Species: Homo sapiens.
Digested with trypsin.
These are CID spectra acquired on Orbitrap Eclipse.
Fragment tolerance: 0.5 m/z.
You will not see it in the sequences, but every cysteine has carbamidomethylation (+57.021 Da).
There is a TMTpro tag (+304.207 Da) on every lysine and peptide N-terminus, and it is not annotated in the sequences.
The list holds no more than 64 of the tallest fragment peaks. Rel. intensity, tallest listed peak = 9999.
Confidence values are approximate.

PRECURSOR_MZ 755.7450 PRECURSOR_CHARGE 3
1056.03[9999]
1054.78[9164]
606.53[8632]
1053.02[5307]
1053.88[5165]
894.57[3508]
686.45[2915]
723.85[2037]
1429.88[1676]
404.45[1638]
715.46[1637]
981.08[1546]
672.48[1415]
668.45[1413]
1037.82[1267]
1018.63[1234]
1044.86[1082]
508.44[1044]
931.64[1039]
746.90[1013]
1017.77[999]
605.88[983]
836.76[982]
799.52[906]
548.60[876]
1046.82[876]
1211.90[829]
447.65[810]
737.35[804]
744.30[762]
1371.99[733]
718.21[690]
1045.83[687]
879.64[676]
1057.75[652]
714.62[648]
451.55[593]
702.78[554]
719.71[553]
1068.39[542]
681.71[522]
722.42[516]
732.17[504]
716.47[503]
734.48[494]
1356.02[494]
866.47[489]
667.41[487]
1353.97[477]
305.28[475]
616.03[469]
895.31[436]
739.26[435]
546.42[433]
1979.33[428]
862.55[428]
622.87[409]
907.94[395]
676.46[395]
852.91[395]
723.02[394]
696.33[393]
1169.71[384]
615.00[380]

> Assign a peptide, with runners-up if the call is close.
VKPYDCPECGK
P(correct): 99%

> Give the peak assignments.
1054.78 y6, 606.53 b5^2, 894.57 y5, 686.45 b6^2, 1429.88 y9, 404.45 b1, 715.46 y9^2, 668.45 y3, 508.44 y2, 931.64 y10^2, 836.76 b2, 799.52 b8^2, 1211.90 b5, 447.65 y5^2, 1371.99 b6, 879.64 b9^2, 451.55 y1, 1353.97 b6-18, 1169.71 y7

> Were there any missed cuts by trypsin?
No missed cleavages.